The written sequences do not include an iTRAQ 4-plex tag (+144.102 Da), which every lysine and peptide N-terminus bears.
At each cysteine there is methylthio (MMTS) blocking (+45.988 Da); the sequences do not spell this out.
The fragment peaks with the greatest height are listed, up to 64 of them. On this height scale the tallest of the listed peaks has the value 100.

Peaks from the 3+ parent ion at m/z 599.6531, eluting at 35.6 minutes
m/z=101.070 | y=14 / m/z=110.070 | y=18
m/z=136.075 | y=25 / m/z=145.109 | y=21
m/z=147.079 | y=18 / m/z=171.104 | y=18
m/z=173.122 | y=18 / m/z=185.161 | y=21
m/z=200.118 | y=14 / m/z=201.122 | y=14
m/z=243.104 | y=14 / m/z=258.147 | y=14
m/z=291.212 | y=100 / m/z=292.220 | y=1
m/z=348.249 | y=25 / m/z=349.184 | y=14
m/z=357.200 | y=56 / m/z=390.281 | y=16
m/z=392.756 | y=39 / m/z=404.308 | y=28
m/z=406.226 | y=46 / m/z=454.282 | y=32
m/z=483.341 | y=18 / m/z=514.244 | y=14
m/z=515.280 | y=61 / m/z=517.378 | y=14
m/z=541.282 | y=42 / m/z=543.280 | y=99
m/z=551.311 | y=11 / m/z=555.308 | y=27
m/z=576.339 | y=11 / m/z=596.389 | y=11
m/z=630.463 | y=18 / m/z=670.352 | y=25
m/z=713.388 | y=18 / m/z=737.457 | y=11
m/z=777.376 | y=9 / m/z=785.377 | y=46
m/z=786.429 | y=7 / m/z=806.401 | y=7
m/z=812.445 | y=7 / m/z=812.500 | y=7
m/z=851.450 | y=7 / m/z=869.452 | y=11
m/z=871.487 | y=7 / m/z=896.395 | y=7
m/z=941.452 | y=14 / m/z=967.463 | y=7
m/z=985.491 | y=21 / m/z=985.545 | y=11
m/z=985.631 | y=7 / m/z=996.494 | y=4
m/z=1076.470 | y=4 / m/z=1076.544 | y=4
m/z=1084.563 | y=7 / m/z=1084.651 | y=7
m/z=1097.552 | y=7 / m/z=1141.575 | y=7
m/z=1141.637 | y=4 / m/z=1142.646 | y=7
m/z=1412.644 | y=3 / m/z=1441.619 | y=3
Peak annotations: 291.212 y1 +K, 454.282 y2 +Y, 670.352 y4 +DT, 785.377 y5 +D, 985.491 y7 +TV, 1084.563 y8 +V, 1141.575 y9 +G, 406.226 b3 +GFG, 543.280 b4 +H, 713.388 b6 +IG, 357.200 b6++, 812.445 b7 +V, 555.308 b10-H2O++, 201.122 internal VT, 258.147 internal GVT, 110.070 imm(H), 136.075 imm(Y), 145.109 tag ion
Leading candidate: GFGHIGVTVDDTYK
Posterior probability: 0.99
PTMs: only the fixed ones | Formula: C76[13C]6H125N19[15N]2O24 | Calculated monoisotopic mass: 1795.9348 Da | Precursor mass error: +1.5 ppm | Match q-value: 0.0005 | Taxon: Corchorus olitorius

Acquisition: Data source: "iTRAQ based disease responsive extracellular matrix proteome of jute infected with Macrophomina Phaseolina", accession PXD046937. Sampled organism(s): Corchorus olitorius. The study asks how the extracellular matrix (cell wall) proteome of jute seedlings changes over time after infection with the stem rot fungus Macrophomina phaseolina. An uninfected control and samples taken at 24, 48 and 96 hours post infection were labelled with iTRAQ 4-plex, pooled, split by SCX into eight fractions and analysed by LC-MS/MS, with four biological replicates described. Sample details: run type: fraction series; material: seedling extracellular matrix; extract: CaCl2-extracted cell wall proteins; itraq mix: uninfected control (114), Macrophomina phaseolina infected 24 h (115), 48 h (116), 96 h (117); fraction: SCX fraction 3. Proteolysis was carried out with trypsin. Measured on TripleTOF 6600.